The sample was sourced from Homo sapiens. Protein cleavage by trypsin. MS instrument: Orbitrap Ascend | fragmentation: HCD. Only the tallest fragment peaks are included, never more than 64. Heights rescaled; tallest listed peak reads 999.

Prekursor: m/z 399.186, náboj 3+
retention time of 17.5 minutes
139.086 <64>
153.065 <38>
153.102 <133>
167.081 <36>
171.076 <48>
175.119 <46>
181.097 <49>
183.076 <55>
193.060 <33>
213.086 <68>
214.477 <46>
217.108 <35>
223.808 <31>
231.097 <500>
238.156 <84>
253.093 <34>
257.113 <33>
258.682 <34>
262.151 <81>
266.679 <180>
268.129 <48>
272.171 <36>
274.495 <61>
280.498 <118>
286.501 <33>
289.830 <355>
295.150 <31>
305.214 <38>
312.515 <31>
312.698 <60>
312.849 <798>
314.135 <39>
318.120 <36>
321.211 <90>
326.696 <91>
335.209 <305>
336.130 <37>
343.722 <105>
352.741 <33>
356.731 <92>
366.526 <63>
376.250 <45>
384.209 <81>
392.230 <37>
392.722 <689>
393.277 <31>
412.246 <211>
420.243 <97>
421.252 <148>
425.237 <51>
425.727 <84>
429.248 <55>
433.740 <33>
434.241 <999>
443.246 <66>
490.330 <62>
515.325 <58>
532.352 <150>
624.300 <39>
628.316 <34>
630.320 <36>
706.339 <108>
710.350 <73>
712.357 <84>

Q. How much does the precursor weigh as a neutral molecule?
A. In daltons, 1194.536, from (m/z − 1.00728) × 3.

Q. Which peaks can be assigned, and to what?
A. 231.097 [y(2)], 376.250 [b(1)], 532.352 [b(2)], 266.679 [b(2)^2], 335.209 [b(3)^2], 392.722 [b(4)^2], 213.086 [y(2)-H2O], 314.135 [y(3)-H3PO4], 515.325 [b(2)-NH3], 326.696 [b(3)-NH3^2], 384.209 [b(4)-NH3^2], 434.241 [b(5)-H3PO4^2], 366.526 [parent-H3PO4^3], 253.093 [internal-HD], 305.214 [tag ion]

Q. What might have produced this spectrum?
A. (+304.21)-ARHDT(+79.97)PD
Confidence: fairly confident